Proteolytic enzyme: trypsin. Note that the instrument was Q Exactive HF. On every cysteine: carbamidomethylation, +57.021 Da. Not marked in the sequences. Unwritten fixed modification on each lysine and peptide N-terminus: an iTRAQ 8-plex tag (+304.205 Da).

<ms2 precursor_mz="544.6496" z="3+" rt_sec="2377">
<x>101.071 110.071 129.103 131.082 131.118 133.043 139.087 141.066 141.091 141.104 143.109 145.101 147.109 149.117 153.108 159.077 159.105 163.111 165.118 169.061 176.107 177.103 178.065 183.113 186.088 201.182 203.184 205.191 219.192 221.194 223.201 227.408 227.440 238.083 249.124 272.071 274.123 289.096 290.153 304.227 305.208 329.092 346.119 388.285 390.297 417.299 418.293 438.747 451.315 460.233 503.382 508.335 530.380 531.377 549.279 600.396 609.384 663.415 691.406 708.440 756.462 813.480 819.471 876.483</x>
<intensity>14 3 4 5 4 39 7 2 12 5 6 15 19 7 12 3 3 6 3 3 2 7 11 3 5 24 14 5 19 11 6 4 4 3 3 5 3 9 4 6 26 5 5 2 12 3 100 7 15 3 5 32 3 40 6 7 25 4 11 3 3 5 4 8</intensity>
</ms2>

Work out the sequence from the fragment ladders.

Converting the precursor at m/z 544.6496 (3+) to neutral mass gives 1630.927 Da.

y ions: C-terminus first, starting mass water plus a proton (19.018):
y1 451.315: +432.297 = K(+304.21)
y2 508.335: +57.020 = G
y3 609.384: +101.049 = T
y5 813.480: +204.096 = a gap that fits F + G (order open)
Last y ion to whole peptide (MH+): 818.45 = a gap, left open

b ions read from the N-terminal end; the starting point is a proton (1.007):
b1 418.293: +417.286 = L/I with the terminal +304.21
b2 531.377: +113.084 = L/I
b3 691.406: +160.029 = C(+57.02)
b4 819.471: +128.065 = Q
b5 876.483: +57.012 = G

Joining the ladders at b 876.483 and y 609.384: 147.07 = F

It matches IICQGFTGK, which is 1630.933 Da by calculation. The masses do not tell L from I, so that choice is not read from the ladders.

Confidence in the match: confident, 99%
Peak assignments: 451.315 is y_1 +K; 508.335 is y_2 +G; 609.384 is y_3 +T; 813.480 is y_5 +GF; 418.293 is b_1 +I; 531.377 is b_2 +I; 691.406 is b_3 +C; 819.471 is b_4 +Q; 876.483 is b_5 +G; 390.297 is a_1; 503.382 is a_2; 663.415 is a_3; 131.082 is internal TG-28; 141.066 is internal TG-18; 159.077 is internal TG; 289.096 is internal CQ; 101.071 is imm Q; 133.043 is imm C(cam); 305.208 is cleaved tag